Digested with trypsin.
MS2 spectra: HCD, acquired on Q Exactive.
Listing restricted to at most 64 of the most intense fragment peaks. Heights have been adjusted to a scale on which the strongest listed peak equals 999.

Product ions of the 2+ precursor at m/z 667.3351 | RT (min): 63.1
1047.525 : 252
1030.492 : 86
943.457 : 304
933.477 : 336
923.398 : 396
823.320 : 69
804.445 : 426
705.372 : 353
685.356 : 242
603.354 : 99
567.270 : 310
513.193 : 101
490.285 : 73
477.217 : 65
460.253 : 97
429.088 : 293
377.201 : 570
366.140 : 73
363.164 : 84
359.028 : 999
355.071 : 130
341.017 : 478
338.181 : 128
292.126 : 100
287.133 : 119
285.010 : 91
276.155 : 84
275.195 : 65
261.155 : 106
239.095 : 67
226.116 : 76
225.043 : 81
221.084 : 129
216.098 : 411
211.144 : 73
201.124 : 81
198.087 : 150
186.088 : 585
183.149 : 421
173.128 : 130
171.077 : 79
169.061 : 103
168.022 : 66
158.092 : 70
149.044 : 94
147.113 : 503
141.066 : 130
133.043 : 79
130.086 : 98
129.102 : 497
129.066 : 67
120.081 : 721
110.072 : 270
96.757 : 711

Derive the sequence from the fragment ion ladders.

The precursor is at m/z 667.3351, its charge is 2+, and its neutral mass is 1332.656 Da.

Reading from the C-terminal end, the y series starts at water plus a proton (19.018):
y1 147.113: +128.095 = K
y2 276.155: +129.042 = E
y3 377.201: +101.046 = T
y4 490.285: +113.084 = L/I
y6 705.372: +215.087 = a mass that would fit N + T, or Q + S
y7 804.445: +99.073 = V
y8 933.477: +129.032 = E
y9 1047.525: +114.048 = N
Whole peptide (MH+) minus the last y ion: 286.14 = a gap, not read here

b ions read from the N-terminal end; the starting point is a proton (1.007):
b2 186.088: +185.081 = a mass that would fit A + N, or G + Q
b3 287.133: +101.045 = T

Reading, N- to C-terminus: <gap 185.081>TNEV<gap 215.087>LTEK (unresolved stretches are given as masses). L stands for leucine or isoleucine, which have the same mass.

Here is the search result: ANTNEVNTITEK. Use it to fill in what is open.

185.081 = AN (calculated 185.080)
215.087 = NT (calculated 215.091)
Whole peptide: calculated 1332.652 Da, measured 1332.656.

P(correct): 99%
Peak labels:
- 147.113: y(1)
- 276.155: y(2)
- 377.201: y(3)
- 490.285: y(4)
- 705.372: y(6)
- 804.445: y(7)
- 933.477: y(8)
- 1047.525: y(9)
- 186.088: b(2)
- 287.133: b(3)
- 129.102: y(1)-H2O
- 130.086: y(1)-NH3
- 1030.492: y(9)-NH3
- 169.061: b(2)-NH3
- 513.193: b(5)-NH3
- 158.092: a(2)